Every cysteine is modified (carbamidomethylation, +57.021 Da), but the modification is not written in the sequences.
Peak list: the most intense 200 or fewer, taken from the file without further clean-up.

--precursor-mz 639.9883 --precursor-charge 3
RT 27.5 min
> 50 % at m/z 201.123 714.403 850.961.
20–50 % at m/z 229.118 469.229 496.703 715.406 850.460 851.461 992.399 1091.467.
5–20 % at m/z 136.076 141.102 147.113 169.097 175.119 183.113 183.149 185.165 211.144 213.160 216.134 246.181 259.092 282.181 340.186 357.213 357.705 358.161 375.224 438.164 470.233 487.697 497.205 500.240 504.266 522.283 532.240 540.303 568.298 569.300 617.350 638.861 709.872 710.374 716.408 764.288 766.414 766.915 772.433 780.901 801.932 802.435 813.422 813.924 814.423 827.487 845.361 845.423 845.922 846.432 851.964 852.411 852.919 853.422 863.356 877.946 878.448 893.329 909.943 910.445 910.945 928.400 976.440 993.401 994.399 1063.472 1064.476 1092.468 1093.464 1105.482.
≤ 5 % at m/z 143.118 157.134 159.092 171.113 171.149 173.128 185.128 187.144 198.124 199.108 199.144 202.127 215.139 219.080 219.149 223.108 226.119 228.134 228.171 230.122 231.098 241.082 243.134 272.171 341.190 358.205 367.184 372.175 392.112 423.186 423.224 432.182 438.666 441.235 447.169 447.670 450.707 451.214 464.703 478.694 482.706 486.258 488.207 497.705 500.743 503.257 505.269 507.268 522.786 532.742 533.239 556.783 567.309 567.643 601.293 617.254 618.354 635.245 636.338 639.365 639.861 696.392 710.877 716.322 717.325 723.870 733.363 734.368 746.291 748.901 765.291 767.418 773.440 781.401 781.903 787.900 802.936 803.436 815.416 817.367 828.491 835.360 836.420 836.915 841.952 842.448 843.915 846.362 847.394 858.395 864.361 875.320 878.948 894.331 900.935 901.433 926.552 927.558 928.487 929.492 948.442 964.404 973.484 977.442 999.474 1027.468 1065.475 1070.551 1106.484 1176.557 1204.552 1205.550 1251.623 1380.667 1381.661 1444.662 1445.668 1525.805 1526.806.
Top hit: VEESRDEM[+15.9949]VLPLEEVK - 99%
Elemental formula: C81H136N20O31S
Precursor mass error: +1.5 ppm
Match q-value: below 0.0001
Protein match: Periplasmic chaperone PpiD (VSAL_I0823, B6EHK8)
Protein positions: 469-484
Residues whose order the peaks leave open: S4-R5
Annotation:
y1	147.113
y2	246.181
y3	375.224
y4	504.266
y5	617.350
y6	714.403
y6++	357.705
y7	827.487
y8	926.552
y13++	780.901
y14++	845.423
y15++	909.943
b2	229.118
b3	358.161
b5	601.293
b6	716.322
b7	845.361
b7++	423.186
b8	992.399
b8++	496.703
b9	1091.467
b10	1204.552
y2-H2O	228.171
y3-H2O	357.213
y4-H2O	486.258
y6-H2O	696.392
y13-CH4SO++	748.901
y14-CH4SO++	813.422
y14-H2O++	836.420
y14-NH3++	836.915
y15-CH4SO++	877.946
y15-H2O++	900.935
y15-NH3++	901.433
b8-CH4SO	928.400
b8-H2O++	487.697
b9-CH4SO	1027.468
a2	201.123
a7	817.367
a8	964.404
a9	1063.472
a10	1176.557
int LP-CO	183.149
int VL-CO	185.165
int LP	211.144
int VL	213.160
int LE-CO	215.139
int EE-CO	231.098
int EE-H2O	241.082
int LE	243.134
int EE	259.092
int PLE	340.186
int LEE	372.175
int DEM[+15.9949]	392.112
int PLEE	469.229
int ESRD	488.207
int PLEEV	568.298
a2 M+1	202.127
b2 M+1	230.122
int PLE M+1	341.190
y6++ M+1	358.205
int PLEE M+1	470.233
b8++ M+1	497.205
b8++ M+2	497.705
y4 M+1	505.269
int PLEEV M+1	569.300
y5 M+1	618.354
y6 M+1	715.406
y6 M+2	716.408
b6 M+1	717.325
y13++ M+1	781.401
y13++ M+2	781.903
y14-CH4SO++ M+1	813.924
y14-CH4SO++ M+2	814.423
y7 M+1	828.491
y14++ M+1	845.922
b7 M+1	846.362
y15-CH4SO++ M+1	878.448
y15-CH4SO++ M+2	878.948
y15++ M+1	910.445
y15++ M+2	910.945
y8 M+1	927.558
b8 M+1	993.401
b8 M+2	994.399
a9 M+1	1064.476
a9 M+2	1065.475
b9 M+1	1092.468
b9 M+2	1093.464
b10 M+1	1205.550

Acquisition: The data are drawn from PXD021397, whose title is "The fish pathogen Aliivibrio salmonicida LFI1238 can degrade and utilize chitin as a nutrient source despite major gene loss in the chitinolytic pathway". Sample source (organism): Aliivibrio salmonicida LFI1238. The sample: strain: LFI1238; medium: minimal medium with 1% beta-chitin as sole carbon source; time: mid-exponential phase. Protease for the digest: trypsin. For these measurements the instrument was Q Exactive and fragmentation was done by HCD.